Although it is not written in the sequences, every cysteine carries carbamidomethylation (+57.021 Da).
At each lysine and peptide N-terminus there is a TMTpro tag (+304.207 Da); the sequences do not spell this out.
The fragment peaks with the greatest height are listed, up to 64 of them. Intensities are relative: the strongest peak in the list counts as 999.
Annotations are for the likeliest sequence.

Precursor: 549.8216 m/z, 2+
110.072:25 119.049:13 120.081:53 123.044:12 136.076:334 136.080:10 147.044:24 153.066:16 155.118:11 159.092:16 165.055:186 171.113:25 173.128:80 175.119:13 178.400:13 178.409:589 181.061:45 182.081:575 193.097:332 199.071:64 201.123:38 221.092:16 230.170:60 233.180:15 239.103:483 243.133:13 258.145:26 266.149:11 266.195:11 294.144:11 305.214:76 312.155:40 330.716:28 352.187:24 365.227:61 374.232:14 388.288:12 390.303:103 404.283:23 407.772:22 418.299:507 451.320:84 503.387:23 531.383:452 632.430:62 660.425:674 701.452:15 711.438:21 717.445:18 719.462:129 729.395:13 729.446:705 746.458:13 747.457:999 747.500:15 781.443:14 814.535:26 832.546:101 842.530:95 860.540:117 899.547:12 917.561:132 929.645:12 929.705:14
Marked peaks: 182.08 y1+ +Y, 239.10 y2+ +G, 352.19 y3+ +L, 418.30 b1+ +L, 531.38 b2+ +L, 660.43 b3+ +E, 747.46 b4+ +S, 860.54 b5+ +L, 917.56 b6+ +G, 221.09 y2-H2O+, 729.45 b4-H2O+, 842.53 b5-H2O+, 899.55 b6-H2O+, 390.30 a1+, 503.39 a2+, 632.43 a3+, 719.46 a4+, 832.55 a5+, 171.11 internal-LG, 173.13 internal-SL-CO, 201.12 internal-SL, 243.13 internal-LE, 258.15 internal-SLG, 136.08 imm(Y), 305.21 cleaved tag
Candidates:
  LLESLGY - 0.98
Modifications: only the fixed ones | Mass error: -0.6 ppm | Bonds covered: 6 of 6 | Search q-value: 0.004 | Order not fixed by the main ion series: none

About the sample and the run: The sample derives from Homo sapiens. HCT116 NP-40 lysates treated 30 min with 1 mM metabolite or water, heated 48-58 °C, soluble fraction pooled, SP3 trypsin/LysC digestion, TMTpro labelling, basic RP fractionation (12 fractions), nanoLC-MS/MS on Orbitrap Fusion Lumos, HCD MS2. Conditions of this sample: strain: HCT116; material: cell lysate; extract: soluble fraction after 48-58 °C heat gradient; multiplexed treatments: water control, O-acetyl-ADP-ribose, ADP-ribose, nicotinamide, NAD, AMP (1 mM each). Proteins were subjected to digestion with trypsin. For these measurements the instrument was Orbitrap Fusion Lumos and fragmentation was done by HCD.